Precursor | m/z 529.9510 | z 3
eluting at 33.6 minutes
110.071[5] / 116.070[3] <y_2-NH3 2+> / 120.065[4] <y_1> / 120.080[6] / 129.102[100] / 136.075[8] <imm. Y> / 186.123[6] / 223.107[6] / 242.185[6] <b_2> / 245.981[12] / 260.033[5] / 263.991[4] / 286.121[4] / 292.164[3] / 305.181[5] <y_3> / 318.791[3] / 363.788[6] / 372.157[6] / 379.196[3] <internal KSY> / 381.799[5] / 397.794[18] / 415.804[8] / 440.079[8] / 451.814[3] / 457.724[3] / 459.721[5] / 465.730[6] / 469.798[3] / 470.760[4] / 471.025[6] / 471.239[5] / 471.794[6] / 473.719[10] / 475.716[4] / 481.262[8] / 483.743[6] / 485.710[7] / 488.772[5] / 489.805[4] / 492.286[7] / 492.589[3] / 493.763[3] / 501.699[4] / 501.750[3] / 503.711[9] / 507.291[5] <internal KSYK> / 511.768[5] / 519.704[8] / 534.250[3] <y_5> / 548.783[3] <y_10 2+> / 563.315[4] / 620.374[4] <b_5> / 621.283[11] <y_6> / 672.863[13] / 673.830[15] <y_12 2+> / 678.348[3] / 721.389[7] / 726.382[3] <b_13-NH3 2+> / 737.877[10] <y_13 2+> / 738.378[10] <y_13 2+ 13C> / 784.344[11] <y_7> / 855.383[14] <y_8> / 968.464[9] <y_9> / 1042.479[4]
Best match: IKSYKIAYSNDGKT (99%)
Formula: C71H114N18O23 | Calculated monoisotopic mass: 1586.8304 Da | Precursor error: +0.5 ppm | Explained intensity: 26% | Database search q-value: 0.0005 | Organism: Homo sapiens | Residues the ladder does not order: S3-Y4, N10-D11, G12-K13

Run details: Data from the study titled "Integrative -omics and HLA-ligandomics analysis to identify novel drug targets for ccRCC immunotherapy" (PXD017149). The specimen is from Homo sapiens. Conditions of this sample: material: tumor tissue; clinical group: clear cell renal cell carcinoma; extract: HLA class II peptides (Tü39 and L243 immunoprecipitation). The samples were not digested with a protease. Fragmentation: HCD; instrument: LTQ Orbitrap.